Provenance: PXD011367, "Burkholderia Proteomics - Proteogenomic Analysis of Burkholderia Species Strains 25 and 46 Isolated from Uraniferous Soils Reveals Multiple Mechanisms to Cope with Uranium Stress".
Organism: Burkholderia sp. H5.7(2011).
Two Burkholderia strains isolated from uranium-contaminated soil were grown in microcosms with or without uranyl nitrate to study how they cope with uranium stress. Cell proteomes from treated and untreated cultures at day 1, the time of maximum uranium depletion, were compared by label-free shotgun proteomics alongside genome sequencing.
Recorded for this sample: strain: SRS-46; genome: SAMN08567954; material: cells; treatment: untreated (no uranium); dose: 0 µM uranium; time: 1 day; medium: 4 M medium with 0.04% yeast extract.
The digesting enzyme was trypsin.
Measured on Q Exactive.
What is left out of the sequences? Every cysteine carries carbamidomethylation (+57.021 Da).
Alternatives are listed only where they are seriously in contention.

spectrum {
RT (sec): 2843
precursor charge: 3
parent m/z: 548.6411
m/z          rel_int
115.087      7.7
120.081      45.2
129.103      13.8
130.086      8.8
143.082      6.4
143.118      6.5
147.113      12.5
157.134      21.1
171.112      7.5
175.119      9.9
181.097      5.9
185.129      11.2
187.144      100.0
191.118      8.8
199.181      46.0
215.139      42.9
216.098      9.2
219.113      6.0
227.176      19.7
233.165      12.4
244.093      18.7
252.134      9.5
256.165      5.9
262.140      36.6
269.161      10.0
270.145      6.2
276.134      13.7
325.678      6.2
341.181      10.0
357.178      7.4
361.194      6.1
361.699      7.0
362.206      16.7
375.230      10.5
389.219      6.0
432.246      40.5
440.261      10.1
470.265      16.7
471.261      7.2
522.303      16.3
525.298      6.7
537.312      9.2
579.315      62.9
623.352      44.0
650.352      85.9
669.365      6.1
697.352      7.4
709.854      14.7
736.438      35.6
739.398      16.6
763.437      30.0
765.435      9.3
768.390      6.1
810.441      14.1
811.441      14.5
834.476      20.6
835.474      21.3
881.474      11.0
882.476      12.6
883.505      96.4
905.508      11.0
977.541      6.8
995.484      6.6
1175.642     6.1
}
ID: IINEPTAAALAFGLDK, probability 99%
Mods: none
Formula: C75H122N18O23
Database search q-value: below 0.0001
Observed mass: 1642.901 Da
Peak annotations:
- 147.113: y1
- 262.140: y2
- 432.246: y4
- 579.315: y5
- 650.352: y6
- 325.678: y6++
- 763.437: y7
- 834.476: y8
- 905.508: y9
- 227.176: b2
- 470.265: b4
- 739.398: b7
- 810.441: b8
- 881.474: b9
- 129.103: y1-H2O
- 130.086: y1-NH3
- 977.541: b10-NH3
- 199.181: a2
- 115.087: internal-AA-CO
- 143.082: internal-AA
- 143.118: internal-GL-CO
- 157.134: internal-AL-CO
- 171.112: internal-GL
- 185.129: internal-AL
- 191.118: internal-AF-CO
- 216.098: internal-NE-CO
- 219.113: internal-AF
- 244.093: internal-NE
- 252.134: internal-PTA-H2O
- 256.165: internal-AAL
- 270.145: internal-PTA
- 276.134: internal-AFG
- 341.181: internal-PTAA
- 357.178: internal-INE
- 389.219: internal-LAFG
- 120.081: Imm-F
- 811.441: b8 iso1
- 835.474: y8 iso1